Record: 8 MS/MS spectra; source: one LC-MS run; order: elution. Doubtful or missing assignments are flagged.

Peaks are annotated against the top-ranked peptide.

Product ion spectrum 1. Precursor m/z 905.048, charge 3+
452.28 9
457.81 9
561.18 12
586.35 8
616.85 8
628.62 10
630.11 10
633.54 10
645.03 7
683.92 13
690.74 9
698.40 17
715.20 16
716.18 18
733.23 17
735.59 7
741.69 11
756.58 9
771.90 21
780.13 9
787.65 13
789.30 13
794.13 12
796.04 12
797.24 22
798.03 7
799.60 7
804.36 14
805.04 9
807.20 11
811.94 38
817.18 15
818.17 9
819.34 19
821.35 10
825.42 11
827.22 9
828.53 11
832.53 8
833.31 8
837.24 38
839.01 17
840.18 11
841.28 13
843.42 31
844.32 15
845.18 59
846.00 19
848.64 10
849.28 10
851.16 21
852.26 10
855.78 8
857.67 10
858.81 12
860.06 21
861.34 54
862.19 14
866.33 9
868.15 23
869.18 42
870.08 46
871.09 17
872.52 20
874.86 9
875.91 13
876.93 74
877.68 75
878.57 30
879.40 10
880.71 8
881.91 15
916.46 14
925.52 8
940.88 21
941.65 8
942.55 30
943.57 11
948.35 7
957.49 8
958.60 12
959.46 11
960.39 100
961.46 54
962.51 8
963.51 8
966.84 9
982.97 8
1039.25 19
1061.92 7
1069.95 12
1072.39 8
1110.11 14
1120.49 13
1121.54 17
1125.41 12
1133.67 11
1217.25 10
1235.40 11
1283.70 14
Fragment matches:
843.42,y8
957.49,y9 +N
1120.49,y10 +Y
780.13,y13(2+) +M(+15.99)QY
828.53,y14(2+) +P
876.93,y15(2+) +P
940.88,y16(2+) +Q
832.53,b6
960.39,b7 +Q
715.20,b11(2+)
825.42,y8-18
1283.70,b21(2+) or y11
844.32,y8 13C
961.46,b7 13C
Plausible peptides: {"S(+79.97)EYDRTQPPM(+15.99)QYYNSQGDATHK with an M+1 precursor": "55%", "SEY(+79.97)DRTQPPM(+15.99)QYYNSQGDATHK with an M+1 precursor": "30%"}
Positional isomers that this scan does not fully resolve.

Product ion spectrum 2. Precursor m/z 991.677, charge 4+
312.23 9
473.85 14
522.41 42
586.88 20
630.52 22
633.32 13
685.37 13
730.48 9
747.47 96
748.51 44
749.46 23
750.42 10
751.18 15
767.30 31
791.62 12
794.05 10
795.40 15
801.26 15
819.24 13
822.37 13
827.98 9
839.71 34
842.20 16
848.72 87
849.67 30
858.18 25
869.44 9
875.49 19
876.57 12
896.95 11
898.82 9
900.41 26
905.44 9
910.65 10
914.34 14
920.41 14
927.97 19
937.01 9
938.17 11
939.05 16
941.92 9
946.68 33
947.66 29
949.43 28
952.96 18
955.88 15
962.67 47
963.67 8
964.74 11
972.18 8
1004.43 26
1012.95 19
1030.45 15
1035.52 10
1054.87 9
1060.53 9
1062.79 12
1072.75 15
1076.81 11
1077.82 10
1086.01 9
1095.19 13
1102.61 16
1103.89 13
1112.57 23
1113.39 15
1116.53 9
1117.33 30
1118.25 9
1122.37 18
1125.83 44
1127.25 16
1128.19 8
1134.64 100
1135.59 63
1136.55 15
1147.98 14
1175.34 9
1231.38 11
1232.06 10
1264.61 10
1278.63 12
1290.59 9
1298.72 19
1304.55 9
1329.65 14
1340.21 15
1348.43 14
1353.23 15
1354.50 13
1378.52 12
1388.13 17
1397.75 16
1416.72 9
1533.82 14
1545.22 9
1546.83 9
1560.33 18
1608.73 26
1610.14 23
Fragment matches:
312.23,y2 +HR
522.41,y4 +PI
747.47,y6 +PQ
875.49,y7 +Q
946.68,y8 +A
848.72,y14(2+)
1416.72,y22(2+)
900.41,b8
1278.63,b12
898.82,b16(2+)
962.67,b17(2+) +Q
1012.95,b18(2+) +T
1134.64,b19(2+) +Y(+79.97)
1353.23,b22(2+) +PPY(+79.97)
1608.73,b27(2+)
730.48,y6-17
767.30,b7-18
748.51,y6 13C
876.57,y7 13C
Plausible peptides: {"SSEPVREDSSGM(+15.99)HHENQTY(+79.97)PPY(+79.97)SPQAQPQPIHR with an M+1 precursor": "50%", "SSEPVREDSSGM(+15.99)HHENQTY(+79.97)PPYS(+79.97)PQAQPQPIHR with an M+1 precursor": "25%", "SSEPVREDSSGM(+15.99)HHENQTY(+79.97)PPY(+79.97)SPQ(+0.98)AQPQPIHR": "10%"}

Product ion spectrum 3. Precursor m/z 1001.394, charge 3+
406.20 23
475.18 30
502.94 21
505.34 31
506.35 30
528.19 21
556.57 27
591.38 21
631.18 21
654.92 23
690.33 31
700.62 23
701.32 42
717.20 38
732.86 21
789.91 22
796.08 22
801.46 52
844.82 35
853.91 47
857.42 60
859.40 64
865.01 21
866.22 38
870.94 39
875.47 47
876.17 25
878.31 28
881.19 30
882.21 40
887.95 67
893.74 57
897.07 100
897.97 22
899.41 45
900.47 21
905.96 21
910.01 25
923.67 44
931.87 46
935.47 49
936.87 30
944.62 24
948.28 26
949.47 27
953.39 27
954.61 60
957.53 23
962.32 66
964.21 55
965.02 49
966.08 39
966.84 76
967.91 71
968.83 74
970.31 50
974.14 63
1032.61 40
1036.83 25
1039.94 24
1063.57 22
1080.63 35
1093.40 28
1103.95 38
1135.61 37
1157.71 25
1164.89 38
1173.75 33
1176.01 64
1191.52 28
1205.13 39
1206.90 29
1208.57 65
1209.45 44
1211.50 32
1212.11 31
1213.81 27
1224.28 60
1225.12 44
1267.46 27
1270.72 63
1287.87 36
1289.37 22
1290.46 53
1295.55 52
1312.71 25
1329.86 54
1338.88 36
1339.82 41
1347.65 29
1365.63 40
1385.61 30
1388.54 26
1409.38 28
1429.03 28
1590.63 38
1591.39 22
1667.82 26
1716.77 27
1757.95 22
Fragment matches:
801.46,y7
1063.57,y9 +M[+15.9949]D
654.92,y12(2+) +SGT
1365.63,y13 +G
897.07,y16(2+) +S[+79.9663]PY
954.61,y17(2+) +D
1287.87,y24(2+)
1338.88,y25(2+) +T
899.41,b8
1093.40,b10 +HG
1208.57,b11 +D
910.01,b17-18(2+)
1213.81,b23-98(2+)
1270.72,b24-98(2+)
900.47,b8 13C
1209.45,b11 13C
Plausible peptides: {"YC[+58.0055]TETSGVHGDS[+79.9663]PYGSGTM[+15.9949]DTHSLESK with an M+2 precursor": "55%", "YC[+58.0055]TETSGVHGDSPY[+79.9663]GSGTM[+15.9949]DTHSLESK with an M+2 precursor": "10%", "YC[+58.0055]TETSGVHGDSPYGSGT[+79.9663]M[+15.9949]DTHSLESK with an M+2 precursor": "5%", "YC[+58.0055]TETSGVHGDSPYGS[+79.9663]GTM[+15.9949]DTHSLESK with an M+2 precursor": "5%"}
Positional isomers that this scan does not fully resolve.

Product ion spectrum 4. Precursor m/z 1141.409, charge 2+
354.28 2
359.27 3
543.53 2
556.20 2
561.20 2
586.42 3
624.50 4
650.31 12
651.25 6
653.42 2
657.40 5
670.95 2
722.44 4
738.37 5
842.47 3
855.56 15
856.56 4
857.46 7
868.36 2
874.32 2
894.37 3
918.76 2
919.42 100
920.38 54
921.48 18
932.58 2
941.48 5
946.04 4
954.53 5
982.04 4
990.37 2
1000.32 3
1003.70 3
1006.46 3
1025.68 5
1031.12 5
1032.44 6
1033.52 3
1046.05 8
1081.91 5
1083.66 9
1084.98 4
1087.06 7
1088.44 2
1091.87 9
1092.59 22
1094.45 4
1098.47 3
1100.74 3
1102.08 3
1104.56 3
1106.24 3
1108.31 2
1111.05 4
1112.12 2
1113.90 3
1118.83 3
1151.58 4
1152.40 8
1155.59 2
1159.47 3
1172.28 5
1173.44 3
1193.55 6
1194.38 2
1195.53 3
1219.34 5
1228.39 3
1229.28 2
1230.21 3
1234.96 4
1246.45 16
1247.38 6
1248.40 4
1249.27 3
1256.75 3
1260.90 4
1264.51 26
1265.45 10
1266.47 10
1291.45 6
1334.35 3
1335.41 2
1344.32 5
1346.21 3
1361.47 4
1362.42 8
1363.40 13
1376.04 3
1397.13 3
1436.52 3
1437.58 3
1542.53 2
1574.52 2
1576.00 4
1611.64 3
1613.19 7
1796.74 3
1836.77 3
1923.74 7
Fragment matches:
359.27,y3 +PSR
650.31,y6 +GM[+15.9949]S
919.42,y9 +PTA
1032.44,y10 +I
1193.55,y11 +C[+58.0055]
1436.52,y12 +Y[+79.9663]
556.20,b5
1088.44,b9
1249.27,b10 +C[+58.0055]
1362.42,b11 +I
1923.74,y17-18
990.37,b9-98
1264.51,b11-98
1344.32,b11-18
1361.47,b12-98
1542.53,b13-18
1091.87,prec-98(2+)
651.25,y6 13C
920.38,y9 13C
1033.52,y10 13C
1194.38,y11 13C
1265.45,b11-98 13C
1437.58,y12 13C
Plausible peptides: {"TAS[+79.9663]DTDSSY[+79.9663]C[+58.0055]IPTAGM[+15.9949]SPSR with an M+1 precursor": "30%", "T[+79.9663]ASDTDSSY[+79.9663]C[+58.0055]IPTAGM[+15.9949]SPSR with an M+1 precursor": "25%", "TASDT[+79.9663]DSSY[+79.9663]C[+58.0055]IPTAGM[+15.9949]SPSR with an M+1 precursor": "10%"}
Positional isomers that this scan does not fully resolve.

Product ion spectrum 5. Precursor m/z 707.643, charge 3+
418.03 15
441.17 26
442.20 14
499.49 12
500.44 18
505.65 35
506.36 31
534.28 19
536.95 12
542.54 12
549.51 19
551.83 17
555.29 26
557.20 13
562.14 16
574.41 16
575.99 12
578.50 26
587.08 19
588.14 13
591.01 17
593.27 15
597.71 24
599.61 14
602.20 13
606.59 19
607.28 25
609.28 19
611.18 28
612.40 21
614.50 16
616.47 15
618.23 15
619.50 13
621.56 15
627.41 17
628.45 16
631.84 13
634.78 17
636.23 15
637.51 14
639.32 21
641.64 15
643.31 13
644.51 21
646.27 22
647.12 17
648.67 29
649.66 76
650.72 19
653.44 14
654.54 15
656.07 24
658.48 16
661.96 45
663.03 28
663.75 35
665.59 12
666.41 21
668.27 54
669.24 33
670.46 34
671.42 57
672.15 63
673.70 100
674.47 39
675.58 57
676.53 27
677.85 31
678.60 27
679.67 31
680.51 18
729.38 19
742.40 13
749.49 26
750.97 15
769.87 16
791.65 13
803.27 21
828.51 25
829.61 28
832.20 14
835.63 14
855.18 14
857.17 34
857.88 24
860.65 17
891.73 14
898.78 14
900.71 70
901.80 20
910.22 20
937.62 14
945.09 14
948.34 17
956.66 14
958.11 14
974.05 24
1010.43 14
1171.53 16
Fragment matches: none
Plausible peptides: not identified

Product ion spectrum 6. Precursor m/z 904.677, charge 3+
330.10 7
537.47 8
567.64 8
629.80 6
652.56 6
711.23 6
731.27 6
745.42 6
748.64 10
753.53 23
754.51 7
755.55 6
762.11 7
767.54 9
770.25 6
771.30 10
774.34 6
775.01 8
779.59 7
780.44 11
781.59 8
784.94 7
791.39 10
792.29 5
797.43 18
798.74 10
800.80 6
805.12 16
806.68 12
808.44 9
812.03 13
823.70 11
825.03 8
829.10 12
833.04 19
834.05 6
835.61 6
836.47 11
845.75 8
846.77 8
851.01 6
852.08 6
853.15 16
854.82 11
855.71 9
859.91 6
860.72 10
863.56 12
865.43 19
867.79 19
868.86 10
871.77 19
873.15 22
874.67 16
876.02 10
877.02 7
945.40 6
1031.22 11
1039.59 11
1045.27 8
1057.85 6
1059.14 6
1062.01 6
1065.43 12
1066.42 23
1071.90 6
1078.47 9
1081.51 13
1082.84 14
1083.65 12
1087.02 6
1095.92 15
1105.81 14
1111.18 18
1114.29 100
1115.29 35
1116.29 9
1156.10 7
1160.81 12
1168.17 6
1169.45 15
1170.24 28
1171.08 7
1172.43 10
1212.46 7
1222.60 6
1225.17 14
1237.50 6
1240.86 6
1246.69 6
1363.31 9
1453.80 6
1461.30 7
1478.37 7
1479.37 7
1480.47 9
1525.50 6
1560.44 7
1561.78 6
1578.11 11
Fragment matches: none
Plausible peptides: unknown

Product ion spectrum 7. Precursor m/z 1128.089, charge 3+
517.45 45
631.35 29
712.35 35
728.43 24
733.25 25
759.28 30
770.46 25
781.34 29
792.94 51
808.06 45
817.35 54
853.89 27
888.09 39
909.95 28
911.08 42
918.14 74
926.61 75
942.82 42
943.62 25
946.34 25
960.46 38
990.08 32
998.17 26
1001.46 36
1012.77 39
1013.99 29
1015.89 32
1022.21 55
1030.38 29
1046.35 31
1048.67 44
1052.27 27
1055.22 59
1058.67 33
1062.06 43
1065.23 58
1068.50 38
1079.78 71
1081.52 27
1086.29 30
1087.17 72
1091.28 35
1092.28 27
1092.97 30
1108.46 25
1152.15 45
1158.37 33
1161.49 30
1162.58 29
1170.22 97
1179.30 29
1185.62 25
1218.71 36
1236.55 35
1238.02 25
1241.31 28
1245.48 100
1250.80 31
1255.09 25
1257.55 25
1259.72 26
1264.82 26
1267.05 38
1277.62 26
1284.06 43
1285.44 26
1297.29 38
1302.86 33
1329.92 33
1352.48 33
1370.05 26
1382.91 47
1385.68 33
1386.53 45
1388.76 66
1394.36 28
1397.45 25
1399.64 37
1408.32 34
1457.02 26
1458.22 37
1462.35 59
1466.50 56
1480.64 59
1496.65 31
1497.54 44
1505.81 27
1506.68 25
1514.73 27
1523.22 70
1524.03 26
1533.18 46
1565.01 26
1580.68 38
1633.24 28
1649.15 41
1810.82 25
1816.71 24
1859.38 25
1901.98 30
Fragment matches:
631.35,b6
1185.62,b13
1386.53,b16 +GSG
1901.98,b23
1245.48,b27(2+)
1302.86,b28(2+) +N
759.28,y6-18
728.43,b8-17
1236.55,y10 or b27-18(2+)
Plausible peptides: {"FPSGNQGGAGPSQGSGGGTGGSVY(+79.97)TEDNDDDLY(+79.97)G with an M+2 precursor": "20%", "FPSGNQGGAGPSQGSGGGTGGS(+79.97)VY(+79.97)TEDNDDDLYG with an M+2 precursor": "5%", "FPSGNQGGAGPSQGSGGGT(+79.97)GGSVY(+79.97)TEDNDDDLYG with an M+2 precursor": "5%"}
Positional isomers that this scan does not fully resolve.

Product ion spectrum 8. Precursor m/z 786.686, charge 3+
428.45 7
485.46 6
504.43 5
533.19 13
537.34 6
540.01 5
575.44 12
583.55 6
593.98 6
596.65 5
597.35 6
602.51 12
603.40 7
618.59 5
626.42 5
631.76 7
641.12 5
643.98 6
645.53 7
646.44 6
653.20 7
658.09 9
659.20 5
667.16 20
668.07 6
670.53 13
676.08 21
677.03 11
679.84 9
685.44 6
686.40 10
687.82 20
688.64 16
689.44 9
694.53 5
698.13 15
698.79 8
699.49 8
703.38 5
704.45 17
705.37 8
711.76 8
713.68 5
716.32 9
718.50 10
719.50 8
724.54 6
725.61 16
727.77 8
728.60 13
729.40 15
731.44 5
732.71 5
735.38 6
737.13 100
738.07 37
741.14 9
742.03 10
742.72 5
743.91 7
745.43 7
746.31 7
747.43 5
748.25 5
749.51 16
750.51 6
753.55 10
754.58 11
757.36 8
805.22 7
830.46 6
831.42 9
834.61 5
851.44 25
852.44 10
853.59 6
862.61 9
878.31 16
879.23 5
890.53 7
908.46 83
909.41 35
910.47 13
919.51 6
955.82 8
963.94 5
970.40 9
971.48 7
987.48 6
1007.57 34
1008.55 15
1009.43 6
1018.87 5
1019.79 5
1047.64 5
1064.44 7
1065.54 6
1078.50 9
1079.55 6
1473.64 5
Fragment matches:
575.44,y4
704.45,y5 +E
851.44,y6 +F
908.46,y7 +G
1007.57,y8 +V
1078.50,y9 +A
583.55,y10(2+) +S
754.58,y13(2+) +VDQ
718.50,y18(3+)
737.13,y19(3+) +G
694.53,b6
533.19,b9(2+) +RVD
676.08,b12(2+) +QSA
725.61,b13(2+) +V
686.40,y5-18
667.16,b12-18(2+)
705.37,y5 13C
852.44,y6 13C
909.41,y7 13C
1008.55,y8 13C
1079.55,y9 13C
Plausible peptides: {"FGVQM(+15.99)DRVDQSAVGFEY(+79.97)QGK with an M+1 precursor": "80%", "FGVQM(+15.99)DRVDQ(+0.98)SAVGFEY(+79.97)QGK": "15%"}
A deamidated peptide is hard to tell from a heavier isotope of the unmodified one.

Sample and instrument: Sampled organism(s): Homo sapiens. Conditions of this sample: strain: HEK293 SHP2 knockout; material: cells; genotype: SHP2 C459S/D425A substrate-trapping mutant; treatment: EGF; extract: SHP2 substrate-trap immunoprecipitation, PolyMAC phosphopeptide enrichment. Protein cleavage by trypsin. Acquisition details: instrument LTQ Orbitrap Velos, fragmentation CID. Fragment tolerance: 0.5 m/z.